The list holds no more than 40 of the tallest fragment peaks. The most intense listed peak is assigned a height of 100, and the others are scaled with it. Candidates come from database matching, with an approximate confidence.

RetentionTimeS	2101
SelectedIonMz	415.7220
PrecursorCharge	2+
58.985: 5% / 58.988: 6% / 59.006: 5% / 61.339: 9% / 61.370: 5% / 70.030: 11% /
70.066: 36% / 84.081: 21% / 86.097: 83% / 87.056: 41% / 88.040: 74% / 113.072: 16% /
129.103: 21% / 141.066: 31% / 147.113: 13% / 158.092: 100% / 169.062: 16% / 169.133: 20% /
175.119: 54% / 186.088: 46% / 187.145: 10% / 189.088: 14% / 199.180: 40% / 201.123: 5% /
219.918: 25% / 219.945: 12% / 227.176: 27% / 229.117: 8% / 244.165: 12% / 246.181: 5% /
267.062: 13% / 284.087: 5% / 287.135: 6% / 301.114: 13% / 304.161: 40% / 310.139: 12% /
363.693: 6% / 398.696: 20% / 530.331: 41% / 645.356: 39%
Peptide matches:
- NADLLER	0.95
Mass error: +0.1 ppm; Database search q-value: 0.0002; Protein match: SD01848p (CPT2, Q8MQY1); Species: Drosophila melanogaster; Order not shown by the fragments: N1-A2
Annotated peaks:
mz,ion
86.097,imm. L/I
87.056,a1
88.040,imm. D
158.092,a2
169.062,b2-NH3
175.119,y1
186.088,b2
199.180,internal LL-CO
201.123,internal DL-CO
227.176,internal LL
229.117,internal DL
284.087,b3-NH3
287.135,y2-NH3
301.114,b3
304.161,y2
530.331,y4
645.356,y5

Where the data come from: Source organism: Drosophila melanogaster. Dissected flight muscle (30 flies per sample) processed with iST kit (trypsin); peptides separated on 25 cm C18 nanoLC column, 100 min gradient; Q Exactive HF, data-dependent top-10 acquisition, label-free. Recorded for this sample: material: flight muscle. Protein digestion was performed with trypsin. Instrument = Q Exactive HF; fragmentation = HCD.